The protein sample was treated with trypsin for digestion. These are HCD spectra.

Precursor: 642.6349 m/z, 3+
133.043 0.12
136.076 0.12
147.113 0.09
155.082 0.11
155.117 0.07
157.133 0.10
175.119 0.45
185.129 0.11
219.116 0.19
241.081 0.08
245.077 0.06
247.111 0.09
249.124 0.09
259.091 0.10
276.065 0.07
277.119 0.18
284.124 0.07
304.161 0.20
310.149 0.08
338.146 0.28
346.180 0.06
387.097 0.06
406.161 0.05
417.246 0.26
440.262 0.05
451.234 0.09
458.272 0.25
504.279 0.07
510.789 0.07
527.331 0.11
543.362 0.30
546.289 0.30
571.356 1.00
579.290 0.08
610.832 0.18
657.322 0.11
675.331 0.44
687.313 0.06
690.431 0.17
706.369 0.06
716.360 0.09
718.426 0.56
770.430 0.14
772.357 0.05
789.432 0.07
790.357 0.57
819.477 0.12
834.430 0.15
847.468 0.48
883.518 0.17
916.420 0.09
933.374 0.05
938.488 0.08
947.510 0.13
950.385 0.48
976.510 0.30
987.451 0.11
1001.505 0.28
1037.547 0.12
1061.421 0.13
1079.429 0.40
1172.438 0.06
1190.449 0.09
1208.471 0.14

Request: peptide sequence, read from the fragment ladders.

The precursor's neutral mass is 1924.883 Da, given m/z 642.6349 and charge 3+.

Starting from water plus a proton (19.018), the y series reads from the C-terminus:
y1 175.119: +156.101 = R
y2 304.161: +129.042 = E
y3 417.246: +113.085 = L/I
y4 546.289: +129.043 = E
y5 675.331: +129.042 = E
y6 790.357: +115.026 = D
y7 950.385: +160.028 = C(+57.02)
y8 1079.429: +129.044 = E
y9 1208.471: +129.042 = E
From: last y ion; to: whole peptide (MH+); difference: 717.42 = a stretch that the mass alone does not identify

The b-ion series, read from the N-terminus, with a start of 1.007 (one proton):
b(n) 458.272: +457.265 = a stretch that the mass alone does not identify
b(n) 571.356: +113.084 = L/I
b(n) 718.426: +147.070 = F
b(n) 847.468: +129.042 = E
b(n) 976.510: +129.042 = E

From these steps alone: [457.265]LFEEC(cam)DEELER. L = Leu or Ile.

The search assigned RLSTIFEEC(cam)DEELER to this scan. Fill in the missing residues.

Gap 457.265 -> RLST (457.265)
Total: 1924.884 Da calculated, 1924.883 Da from the precursor.

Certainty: 0.99
Assigned peaks: 133.04 = imm C(cam), 175.12 = y1, 241.08 = EE-H2O internal, 245.08 = DE internal, 249.12 = FE-CO internal, 259.09 = EE internal, 276.07 = C(cam)D internal, 277.12 = FE internal, 304.16 = y2, 406.16 = FEE internal, 417.25 = y3, 440.26 = b4-H2O, 458.27 = b4, 543.36 = a5, 546.29 = y4, 571.36 = b5, 657.32 = y5-H2O, 675.33 = y5, 690.43 = a6, 718.43 = b6, 790.36 = y6, 819.48 = a7, 847.47 = b7, 950.39 = y7, 976.51 = b8, 1061.42 = y8-H2O, 1079.43 = y8, 1208.47 = y9